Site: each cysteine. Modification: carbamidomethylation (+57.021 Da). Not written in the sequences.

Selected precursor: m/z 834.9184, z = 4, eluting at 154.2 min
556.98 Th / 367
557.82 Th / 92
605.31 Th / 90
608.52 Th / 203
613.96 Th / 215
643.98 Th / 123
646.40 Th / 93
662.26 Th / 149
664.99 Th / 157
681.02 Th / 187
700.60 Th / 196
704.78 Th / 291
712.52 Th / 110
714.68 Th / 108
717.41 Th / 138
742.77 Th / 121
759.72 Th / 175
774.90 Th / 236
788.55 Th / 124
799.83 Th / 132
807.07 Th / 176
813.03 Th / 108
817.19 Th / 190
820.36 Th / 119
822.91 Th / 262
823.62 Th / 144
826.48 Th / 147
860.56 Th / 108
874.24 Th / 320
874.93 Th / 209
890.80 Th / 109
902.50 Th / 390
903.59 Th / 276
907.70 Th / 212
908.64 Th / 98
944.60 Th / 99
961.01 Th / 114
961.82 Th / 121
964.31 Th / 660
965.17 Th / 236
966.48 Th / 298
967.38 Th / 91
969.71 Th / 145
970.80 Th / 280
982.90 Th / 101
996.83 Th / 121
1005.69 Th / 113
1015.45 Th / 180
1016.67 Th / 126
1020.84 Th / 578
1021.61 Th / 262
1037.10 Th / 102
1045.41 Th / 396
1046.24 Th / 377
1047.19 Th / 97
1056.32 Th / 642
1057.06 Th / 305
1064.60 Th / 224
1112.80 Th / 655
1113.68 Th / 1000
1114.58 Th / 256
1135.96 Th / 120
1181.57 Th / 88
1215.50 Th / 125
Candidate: IASDFADHSEAALAGDKNLLANPINAYLYMK
Est. probability: 99%
Modifications: none; Formula: C149H230N38O47S; Theoretical neutral mass: 3335.6496 Da; Error: -1.5 ppm; Intensity explained: 36%; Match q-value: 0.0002; Order not shown by the fragments: I1-A6, D7-A12, L13-A14, G15-N18, L20-A21, Y27-K31
Fragment ions: 717.41 -> y5, 788.55 -> y6 +A, 902.50 -> y7 +N, 1015.45 -> y8 +I, 556.98 -> y9²⁺ +P, 969.71 -> y17²⁺, 605.31 -> b6, 1215.50 -> b12, 608.52 -> b12²⁺, 907.70 -> b18²⁺, 964.31 -> b19²⁺ +L, 1056.32 -> b21²⁺ +LA, 874.24 -> b26³⁺, 1020.84 -> b20²⁺ or b29³⁺, 1112.80 -> y9 or b22²⁺, 903.59 -> y7 isotope

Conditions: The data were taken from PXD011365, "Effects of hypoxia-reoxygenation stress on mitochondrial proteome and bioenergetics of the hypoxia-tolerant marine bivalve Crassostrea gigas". In terms of species, the sample is from Magallana gigas. Protein cleavage by trypsin. Frag. method: CID. Low-resolution MS/MS; allow 0.5 m/z on fragment masses.